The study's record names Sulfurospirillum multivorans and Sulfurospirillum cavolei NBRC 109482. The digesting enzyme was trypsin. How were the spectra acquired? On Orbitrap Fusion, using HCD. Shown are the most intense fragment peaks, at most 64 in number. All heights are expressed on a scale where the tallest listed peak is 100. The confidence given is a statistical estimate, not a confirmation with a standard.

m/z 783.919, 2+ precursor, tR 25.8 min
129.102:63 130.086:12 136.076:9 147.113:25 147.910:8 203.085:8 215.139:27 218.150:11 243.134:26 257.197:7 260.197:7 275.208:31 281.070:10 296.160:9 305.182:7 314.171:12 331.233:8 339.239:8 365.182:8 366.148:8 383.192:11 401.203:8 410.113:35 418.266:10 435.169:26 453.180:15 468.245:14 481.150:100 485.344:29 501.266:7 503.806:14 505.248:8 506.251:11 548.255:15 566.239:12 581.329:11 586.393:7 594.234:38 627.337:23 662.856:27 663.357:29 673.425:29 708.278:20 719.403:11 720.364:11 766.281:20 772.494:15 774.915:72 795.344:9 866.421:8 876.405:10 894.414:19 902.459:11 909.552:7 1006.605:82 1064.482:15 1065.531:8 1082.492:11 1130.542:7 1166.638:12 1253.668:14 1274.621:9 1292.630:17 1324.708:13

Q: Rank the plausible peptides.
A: ELASC(cam)PHVSTPIKK, probability 99%

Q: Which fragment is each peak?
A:
129.102 y1-H2O
130.086 y1-NH3
147.113 y1
215.139 a2
243.134 b2
257.197 y2-H2O
275.208 y2
296.160 b3-H2O
314.171 b3
339.239 internal PIK
383.192 b4-H2O
401.203 b4
485.344 y4
503.806 y9^2
586.393 y5
627.337 y11^2
662.856 y12^2
663.357 y12^2 13C
673.425 y6
719.403 y13^2
772.494 y7
774.915 p-H2O^2
795.344 b7
866.421 a8
876.405 b8-H2O
894.414 b8
909.552 y8
1006.605 y9
1064.482 b10-H2O
1082.492 b10
1166.638 y10
1253.668 y11
1274.621 b12-H2O
1292.630 b12
1324.708 y12

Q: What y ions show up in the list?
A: y1, y2, y4, y5, y6, y7, y8, y9, y10, y11, y12 and y13.

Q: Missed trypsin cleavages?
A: 1 skipped, after K13.

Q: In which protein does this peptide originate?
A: DegT/DnrJ/EryC1/StrS aminotransferase family protein (CFH80_06310, A0A2D3W8E0, Sulfurospirillum cavolei), residues 271 to 284; the same sequence is also encoded elsewhere (other genes: 1).

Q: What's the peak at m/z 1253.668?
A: The ion y11 gives the peak at m/z 1253.668; it corresponds to the last 11 residues (SCPHVSTPIKK), charge 1+.